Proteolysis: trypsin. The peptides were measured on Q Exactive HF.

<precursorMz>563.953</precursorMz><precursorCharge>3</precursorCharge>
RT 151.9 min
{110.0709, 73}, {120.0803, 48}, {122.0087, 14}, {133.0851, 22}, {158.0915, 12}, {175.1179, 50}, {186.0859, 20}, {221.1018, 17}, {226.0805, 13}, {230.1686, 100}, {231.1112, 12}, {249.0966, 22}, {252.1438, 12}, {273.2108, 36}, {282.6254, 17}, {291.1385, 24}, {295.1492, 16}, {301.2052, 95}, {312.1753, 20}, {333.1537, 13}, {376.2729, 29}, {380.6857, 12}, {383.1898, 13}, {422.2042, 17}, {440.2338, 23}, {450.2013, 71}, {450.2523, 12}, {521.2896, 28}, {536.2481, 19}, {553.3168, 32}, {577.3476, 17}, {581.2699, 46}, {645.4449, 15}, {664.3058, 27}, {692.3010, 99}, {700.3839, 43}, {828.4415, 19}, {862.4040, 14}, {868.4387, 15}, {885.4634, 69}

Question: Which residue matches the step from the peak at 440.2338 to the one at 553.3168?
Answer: A gap of 113.0830 fits leucine or isoleucine (L/I), residue mass 113.0841.

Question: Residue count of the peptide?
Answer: It has 12 residues.

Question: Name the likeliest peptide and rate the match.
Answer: [TMT6plex]-AC[Methylthio]NQLGQFLQHR, probability 0.99

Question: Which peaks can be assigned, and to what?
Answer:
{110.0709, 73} [immonium H], {120.0803, 48} [immonium F], {122.0087, 14} [?], {133.0851, 22} [?], {158.0915, 12} [y1-NH3], {175.1179, 50} [y1], {186.0859, 20} [internal GQ], {221.1018, 17} [?], {226.0805, 13} [?], {230.1686, 100} [intact tag], {231.1112, 12} [?], {249.0966, 22} [?], {252.1438, 12} [?], {273.2108, 36} [a1], {282.6254, 17} [?], {291.1385, 24} [?], {295.1492, 16} [y2-NH3], {301.2052, 95} [b1], {312.1753, 20} [y2], {333.1537, 13} [internal GQF], {376.2729, 29} [?], {380.6857, 12} [?], {383.1898, 13} [?], {422.2042, 17} [a2], {440.2338, 23} [y3], {450.2013, 71} [b2], {450.2523, 12} [?], {521.2896, 28} [?], {536.2481, 19} [a3], {553.3168, 32} [y4], {577.3476, 17} [?], {581.2699, 46} [?], {645.4449, 15} [?], {664.3058, 27} [a4], {692.3010, 99} [b4], {700.3839, 43} [y5], {828.4415, 19} [y6], {862.4040, 14} [b6], {868.4387, 15} [y7-NH3], {885.4634, 69} [y7]

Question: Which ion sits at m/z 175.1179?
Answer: Peak at m/z 175.1179, assigned y1: the last residue (R), charge 1+.

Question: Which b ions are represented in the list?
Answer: b1, b2, b4 and b6.